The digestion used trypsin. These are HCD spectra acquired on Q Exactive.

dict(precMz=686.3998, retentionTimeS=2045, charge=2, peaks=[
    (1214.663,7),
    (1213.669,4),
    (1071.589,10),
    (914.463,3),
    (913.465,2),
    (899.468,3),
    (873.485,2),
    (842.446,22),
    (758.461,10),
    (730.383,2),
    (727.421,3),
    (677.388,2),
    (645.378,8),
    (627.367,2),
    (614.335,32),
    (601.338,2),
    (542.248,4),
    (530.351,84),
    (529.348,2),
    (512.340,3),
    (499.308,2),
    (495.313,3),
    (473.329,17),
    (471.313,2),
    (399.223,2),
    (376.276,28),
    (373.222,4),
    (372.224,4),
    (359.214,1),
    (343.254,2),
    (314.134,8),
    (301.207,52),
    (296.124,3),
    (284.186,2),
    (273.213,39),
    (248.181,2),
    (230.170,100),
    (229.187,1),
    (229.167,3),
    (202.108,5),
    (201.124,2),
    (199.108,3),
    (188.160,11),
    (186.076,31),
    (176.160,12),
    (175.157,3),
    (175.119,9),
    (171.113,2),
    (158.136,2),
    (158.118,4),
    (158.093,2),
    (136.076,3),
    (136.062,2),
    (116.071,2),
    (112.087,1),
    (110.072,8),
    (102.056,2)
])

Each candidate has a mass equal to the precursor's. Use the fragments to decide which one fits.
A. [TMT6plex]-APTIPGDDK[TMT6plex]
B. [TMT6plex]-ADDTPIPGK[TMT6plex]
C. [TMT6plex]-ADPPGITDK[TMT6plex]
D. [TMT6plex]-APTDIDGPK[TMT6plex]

[TMT6plex]-APTDIDGPK[TMT6plex], option D. b and y ions matched to peaks: 5 for A, 5 for B, 3 for C and 13 for D.

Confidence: 0.99
Interpreted peaks: 171.113 (int PT-CO), 199.108 (int PT), 230.170 (cleaved tag), 273.213 (a1), 296.124 (int PTD-H2O), 301.207 (b1), 314.134 (int PTD), 376.276 (y1), 471.313 (a3), 473.329 (y2), 499.308 (b3), 512.340 (y3-H2O), 530.351 (y3), 542.248 (int PTDID), 614.335 (b4), 627.367 (y4-H2O), 645.378 (y4), 677.388 (precursor-H2O^2), 727.421 (b5), 758.461 (y5), 842.446 (b6), 873.485 (y6), 899.468 (b7), 1071.589 (y8)